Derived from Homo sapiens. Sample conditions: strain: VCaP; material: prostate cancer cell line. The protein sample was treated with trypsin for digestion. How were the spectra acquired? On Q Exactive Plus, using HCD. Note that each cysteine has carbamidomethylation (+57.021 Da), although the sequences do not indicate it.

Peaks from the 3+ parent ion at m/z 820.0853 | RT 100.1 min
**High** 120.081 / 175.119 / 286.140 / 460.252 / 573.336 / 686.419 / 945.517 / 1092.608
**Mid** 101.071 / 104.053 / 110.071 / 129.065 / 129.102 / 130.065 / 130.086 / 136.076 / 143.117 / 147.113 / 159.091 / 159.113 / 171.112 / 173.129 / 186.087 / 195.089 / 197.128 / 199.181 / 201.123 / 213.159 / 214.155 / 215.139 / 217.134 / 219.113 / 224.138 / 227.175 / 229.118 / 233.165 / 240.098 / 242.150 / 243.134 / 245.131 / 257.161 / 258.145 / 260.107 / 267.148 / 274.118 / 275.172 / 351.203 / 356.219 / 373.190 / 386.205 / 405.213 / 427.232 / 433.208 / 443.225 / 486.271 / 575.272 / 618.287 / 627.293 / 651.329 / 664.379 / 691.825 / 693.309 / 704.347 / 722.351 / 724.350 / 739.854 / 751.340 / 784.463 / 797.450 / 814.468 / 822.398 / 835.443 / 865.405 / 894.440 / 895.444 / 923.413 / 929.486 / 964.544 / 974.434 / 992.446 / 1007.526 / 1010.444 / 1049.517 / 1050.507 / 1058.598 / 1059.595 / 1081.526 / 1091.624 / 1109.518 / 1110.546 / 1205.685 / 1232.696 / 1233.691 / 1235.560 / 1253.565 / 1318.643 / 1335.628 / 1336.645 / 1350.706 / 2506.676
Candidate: EQLQDHATSVGSFLMQLLGQQK
ID confidence: 0.99
Mods: none
Precursor error: +0.8 ppm
Bonds covered: 13 of 21
Protein: 5-phosphohydroxy-L-lysine phospho-lyase (PHYKPL, Q8IUZ5)
Species: Homo sapiens
Precursor neutral mass: 2457.234 Da
Residues whose order the peaks leave open: E1-H6, A7-T8, G11-S12, G19-Q20
Peaks accounted for:
101.071  Imm-Q
104.053  Imm-M
110.071  Imm-H
120.081  Imm-F
129.102  y1-H2O+
130.086  y1-NH3+
147.113  y1+
240.098  b2-H2O+
257.161  y2-H2O+
258.145  y2-NH3+
275.172  y2+
373.190  internal LMQ
386.205  y3-NH3+
405.213  internal GSFL
427.232  internal LGQQ
443.225  y4-NH3+
460.252  y4+
486.271  internal LMQL
573.336  y5+
575.272  b11-NH3++
618.287  b12-H2O++
627.293  b12++
686.419  y6+
691.825  b13-H2O++
751.340  b6+
797.450  y7-NH3+
814.468  y7+
923.413  b8+
945.517  y8+
992.446  b9-H2O+
1010.444  b9+
1058.598  y9+
1059.595  y9+ iso1
1081.526  a10+
1109.518  b10+
1205.685  y10+
1235.560  b12-H2O+
1253.565  b12+